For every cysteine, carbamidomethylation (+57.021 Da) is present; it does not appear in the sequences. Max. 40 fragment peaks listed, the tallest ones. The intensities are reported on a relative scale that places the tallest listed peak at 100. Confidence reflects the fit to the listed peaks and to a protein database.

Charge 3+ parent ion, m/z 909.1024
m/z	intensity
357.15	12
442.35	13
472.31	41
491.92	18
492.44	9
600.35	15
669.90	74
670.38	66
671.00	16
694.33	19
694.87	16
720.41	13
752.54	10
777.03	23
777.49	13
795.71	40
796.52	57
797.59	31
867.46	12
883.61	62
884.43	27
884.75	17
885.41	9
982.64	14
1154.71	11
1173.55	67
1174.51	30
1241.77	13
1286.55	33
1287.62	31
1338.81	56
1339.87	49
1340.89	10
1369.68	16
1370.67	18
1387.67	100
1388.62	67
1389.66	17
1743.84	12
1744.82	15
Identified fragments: 442.35 (y8++), 472.31 (y4), 491.92 (y9++), 600.35 (y5), 669.90 (y13++), 694.33 (b12++), 720.41 (y14++), 777.03 (y15++), 795.71 (y22+++), 796.52 (y7), 797.59 (y7 isotope), 867.46 (b7-NH3), 883.61 (y8), 982.64 (y9), 1154.71 (y11), 1173.55 (b10), 1174.51 (b10 isotope), 1241.77 (y12), 1286.55 (b11), 1287.62 (b11 isotope), 1338.81 (y13), 1339.87 (y13 isotope), 1369.68 (b12-H2O), 1387.67 (b12), 1388.62 (b12 isotope), 1743.84 (b16), 1744.82 (b16 isotope)
Match: DN(-17.03)EEREQSSDLTPSGDVSPVKPLSR, probability 0.30; or DNEEREQ(-17.03)SSDLTPSGDVSPVKPLSR, probability 0.05
Too few site-determining ions to place the modification firmly.

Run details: The sample was obtained from Homo sapiens. SDS-PAGE band of DGCR8 excised, reduced with DTT, alkylated with iodoacetamide, in-gel trypsin digested; nanoLC C18 90 min gradient; Orbitrap Fusion positive mode DDA, Orbitrap MS1, ion trap CID MS/MS. Digestion was done with trypsin. MS2 spectra: CID, acquired on Orbitrap Fusion. Fragment masses are of low resolution, good to about 0.5 m/z.